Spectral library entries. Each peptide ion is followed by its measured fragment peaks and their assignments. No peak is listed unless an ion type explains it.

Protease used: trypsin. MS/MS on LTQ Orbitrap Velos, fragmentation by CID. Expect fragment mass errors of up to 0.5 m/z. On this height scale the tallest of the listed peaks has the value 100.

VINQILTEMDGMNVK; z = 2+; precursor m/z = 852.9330
360.19 13 y3
455.11 18 b4
548.22 36 y5
549.29 16 y5 13C
551.24 18 b5-NH3
568.34 20 b5
663.28 31 y6
681.50 13 b6
782.44 12 b7
794.34 70 y7
803.52 13 y14^2
893.53 12 b8-H2O
911.55 14 b8
923.41 34 y8
1024.36 100 y9
1025.37 33 y9 13C
1042.52 14 b9
1119.47 11 y10-H2O
1137.49 94 y10
1138.55 30 y10 13C
1250.63 19 y11
1345.64 16 b12
1346.58 16 b12 13C
1558.75 18 b14
Assignment confidence: firm, 99%